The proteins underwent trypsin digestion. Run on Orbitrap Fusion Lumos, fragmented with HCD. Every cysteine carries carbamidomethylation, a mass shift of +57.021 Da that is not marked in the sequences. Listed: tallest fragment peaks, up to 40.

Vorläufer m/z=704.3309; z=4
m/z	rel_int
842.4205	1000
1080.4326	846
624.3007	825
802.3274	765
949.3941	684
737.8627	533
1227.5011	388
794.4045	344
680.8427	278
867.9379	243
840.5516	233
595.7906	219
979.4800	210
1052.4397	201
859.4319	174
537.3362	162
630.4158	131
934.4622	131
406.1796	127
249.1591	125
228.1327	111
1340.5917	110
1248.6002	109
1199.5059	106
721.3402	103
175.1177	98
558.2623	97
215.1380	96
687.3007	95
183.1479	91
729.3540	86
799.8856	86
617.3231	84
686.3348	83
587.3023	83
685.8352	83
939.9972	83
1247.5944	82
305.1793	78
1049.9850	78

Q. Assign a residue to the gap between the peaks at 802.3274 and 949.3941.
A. With a residue mass of 147.0684, phenylalanine (F) matches the gap of 147.0667.

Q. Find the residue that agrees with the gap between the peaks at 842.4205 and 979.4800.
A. That is a gap of 137.0595, so it matches histidine (H) (residue mass 137.0589).

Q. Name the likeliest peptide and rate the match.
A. RGTENEDFMFLNLGPNHPSAHGAFR, probability 99%

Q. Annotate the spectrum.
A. y8 (842.4205); b9 (1080.4326); y12²⁺ (624.3007); b7 (802.3274); b8 (949.3941); y14²⁺ (737.8627); b10 (1227.5011); y15²⁺ (794.4045); y13²⁺ (680.8427); y16²⁺ (867.9379); y11²⁺ (595.7906); y9 (979.4800); a9 (1052.4397); y16-NH3²⁺ (859.4319); internal GPNH (406.1796); internal LN (228.1327); b11 (1340.5917); y12 iso1 (1248.6002); a10 (1199.5059); y1 (175.1177); b5 (558.2623); b6 (687.3007); y14-NH3²⁺ (729.3540); y5 (587.3023); y12 (1247.5944)

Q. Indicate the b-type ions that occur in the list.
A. b5, b6, b7, b8, b9, b10 and b11.

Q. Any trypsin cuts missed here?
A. Missed cleavage count: 1; located after R1.